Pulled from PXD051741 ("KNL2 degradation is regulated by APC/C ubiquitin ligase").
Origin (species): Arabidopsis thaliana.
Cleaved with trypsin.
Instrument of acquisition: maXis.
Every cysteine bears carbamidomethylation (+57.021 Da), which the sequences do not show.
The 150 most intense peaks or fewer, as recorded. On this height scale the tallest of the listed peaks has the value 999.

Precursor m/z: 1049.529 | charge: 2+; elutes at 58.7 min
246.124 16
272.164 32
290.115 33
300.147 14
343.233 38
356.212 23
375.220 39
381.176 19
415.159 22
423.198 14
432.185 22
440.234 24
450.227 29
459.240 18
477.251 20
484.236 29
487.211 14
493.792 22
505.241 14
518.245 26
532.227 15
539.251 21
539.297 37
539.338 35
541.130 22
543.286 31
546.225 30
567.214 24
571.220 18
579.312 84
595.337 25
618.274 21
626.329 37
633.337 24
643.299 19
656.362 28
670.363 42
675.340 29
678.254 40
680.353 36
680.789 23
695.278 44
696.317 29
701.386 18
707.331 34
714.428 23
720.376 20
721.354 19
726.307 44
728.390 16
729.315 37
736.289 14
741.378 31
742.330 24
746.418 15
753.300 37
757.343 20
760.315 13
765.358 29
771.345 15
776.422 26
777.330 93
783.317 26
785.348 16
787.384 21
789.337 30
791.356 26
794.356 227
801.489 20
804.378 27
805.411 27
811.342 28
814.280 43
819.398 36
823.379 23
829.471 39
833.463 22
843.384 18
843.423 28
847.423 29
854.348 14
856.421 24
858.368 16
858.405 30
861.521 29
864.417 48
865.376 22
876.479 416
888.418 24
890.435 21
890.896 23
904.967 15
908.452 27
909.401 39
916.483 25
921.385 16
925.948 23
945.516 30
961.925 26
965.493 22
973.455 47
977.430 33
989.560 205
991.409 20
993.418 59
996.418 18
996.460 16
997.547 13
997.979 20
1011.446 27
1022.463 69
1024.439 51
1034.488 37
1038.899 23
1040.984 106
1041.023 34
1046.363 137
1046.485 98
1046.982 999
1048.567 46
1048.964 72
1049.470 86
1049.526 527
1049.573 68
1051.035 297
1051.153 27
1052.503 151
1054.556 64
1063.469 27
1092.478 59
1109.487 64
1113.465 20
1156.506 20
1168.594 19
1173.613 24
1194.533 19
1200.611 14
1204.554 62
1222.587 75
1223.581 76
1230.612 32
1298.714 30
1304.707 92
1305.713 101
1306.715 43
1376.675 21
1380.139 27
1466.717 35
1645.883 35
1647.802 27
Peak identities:
- 290.115: b3
- 375.220: y3
- 505.241: int(YNQV)
- 567.214: b5
- 579.312: y5
- 678.254: b6-NH3
- 680.353: y6
- 695.278: b6
- 777.330: b7-NH3
- 794.356: b7
- 876.479: y8
- 904.967: y16^2
- 989.560: y9
- 1041.023: precursor-NH3^2
- 1049.526: precursor^2
- 1092.478: b10-NH3
- 1109.487: b10
- 1204.554: b11-H2O
- 1222.587: b11
- 1223.581: b11 13C
- 1304.707: y12
- 1305.713: y12 13C
- 1306.715: y12 13C2
- 1645.883: y15
Interpretation: SAMYNQVSEVIPVTGFEVK 0.99
Mods: none
Share of listed intensity explained: 32%
Bonds covered: 10 of 18
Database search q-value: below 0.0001
Order taken from the database: S1-M3, S8-V10, P12-V13, G15-F16, E17-K19